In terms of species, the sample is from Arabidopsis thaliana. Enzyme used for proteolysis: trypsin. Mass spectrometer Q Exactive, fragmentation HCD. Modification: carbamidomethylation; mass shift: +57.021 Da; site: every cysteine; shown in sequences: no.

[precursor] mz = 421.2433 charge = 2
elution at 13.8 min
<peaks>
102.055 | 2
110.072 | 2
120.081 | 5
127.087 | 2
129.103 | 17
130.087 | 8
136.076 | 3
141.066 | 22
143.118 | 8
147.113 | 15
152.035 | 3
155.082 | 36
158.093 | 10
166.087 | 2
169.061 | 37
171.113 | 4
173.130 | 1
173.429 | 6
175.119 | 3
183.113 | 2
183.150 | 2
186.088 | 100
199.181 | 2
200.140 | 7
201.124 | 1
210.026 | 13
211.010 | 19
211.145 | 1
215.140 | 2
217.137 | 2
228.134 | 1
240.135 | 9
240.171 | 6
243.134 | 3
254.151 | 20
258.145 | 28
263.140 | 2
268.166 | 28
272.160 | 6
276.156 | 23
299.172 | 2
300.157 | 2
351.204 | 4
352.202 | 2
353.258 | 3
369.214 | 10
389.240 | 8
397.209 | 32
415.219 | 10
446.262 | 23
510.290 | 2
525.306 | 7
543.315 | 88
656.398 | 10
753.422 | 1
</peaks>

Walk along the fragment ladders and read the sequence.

The neutral mass of the precursor (m/z 421.2433, 2+) is 840.472 Da.

y series (read from the C-terminus; start 19.018, water plus a proton):
y1 147.113: +128.095 = K
y2 276.156: +129.043 = E
y3 389.240: +113.084 = L/I
y4 446.262: +57.022 = G
y5 543.315: +97.053 = P
y6 656.398: +113.083 = L/I
Mass difference, last y ion to MH+: 185.08 = perhaps A + N, or G + Q (order unknown)

With a proton (1.007) as the starting point, the b ladder from the N-terminus reads:
b2 186.088: +185.081 = perhaps A + N, or G + Q (order unknown)
b3 299.172: +113.084 = L/I

These steps get as far as [185.081]LPGLEK, leaving the gaps open. I and L are not distinguished.

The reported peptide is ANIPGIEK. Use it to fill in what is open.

185.081: AN, 185.080 by calculation
The whole peptide comes to 840.471 Da, against 840.472 measured.

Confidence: 99%
Fragment matches:
imm(E) 102.055
internal PG-CO 127.087
y1-H2O 129.103
y1-NH3 130.087
internal GI-CO 143.118
y1 147.113
internal PG 155.082
a2 158.093
b2-NH3 169.061
internal GI 171.113
internal IP-CO 183.150
b2 186.088
internal NI-CO 200.140
internal IP 211.145
internal IE-CO 215.140
internal NI 228.134
internal IE 243.134
y2-H2O 258.145
internal IPG 268.166
y5^2 272.160
y2 276.156
b3 299.172
internal GIE 300.157
y3 389.240
internal PGIE 397.209
y4 446.262
y5-H2O 525.306
y5 543.315
y6 656.398
y7-NH3 753.422